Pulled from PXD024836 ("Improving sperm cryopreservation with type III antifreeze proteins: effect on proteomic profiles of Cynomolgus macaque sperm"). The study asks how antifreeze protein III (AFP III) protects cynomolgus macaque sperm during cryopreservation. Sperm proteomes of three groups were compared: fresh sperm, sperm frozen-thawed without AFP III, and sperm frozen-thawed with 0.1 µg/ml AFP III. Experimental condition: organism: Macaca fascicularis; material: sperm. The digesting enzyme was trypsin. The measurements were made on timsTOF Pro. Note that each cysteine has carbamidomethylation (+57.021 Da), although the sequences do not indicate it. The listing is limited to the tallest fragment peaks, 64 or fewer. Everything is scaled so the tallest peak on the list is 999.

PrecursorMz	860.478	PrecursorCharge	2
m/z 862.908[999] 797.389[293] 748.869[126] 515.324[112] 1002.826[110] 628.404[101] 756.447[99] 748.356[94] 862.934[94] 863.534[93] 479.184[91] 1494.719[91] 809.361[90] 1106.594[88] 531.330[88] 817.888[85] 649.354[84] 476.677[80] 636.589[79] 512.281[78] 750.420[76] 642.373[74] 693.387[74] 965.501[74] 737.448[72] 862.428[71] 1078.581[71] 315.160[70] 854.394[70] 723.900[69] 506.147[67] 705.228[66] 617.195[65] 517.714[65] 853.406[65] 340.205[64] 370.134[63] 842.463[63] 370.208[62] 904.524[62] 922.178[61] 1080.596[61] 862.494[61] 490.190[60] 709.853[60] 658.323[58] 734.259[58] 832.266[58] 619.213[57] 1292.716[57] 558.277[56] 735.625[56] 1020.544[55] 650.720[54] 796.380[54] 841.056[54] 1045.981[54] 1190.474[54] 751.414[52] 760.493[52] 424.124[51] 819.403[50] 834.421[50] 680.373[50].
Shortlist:
1. LGSGLTILSQPLMYVK (likely)
Marked peaks: 750.420 y6, 642.373 b7, 965.501 y8, 737.448 b8-H2O, 1078.581 y9, 315.160 b4, 1292.716 y11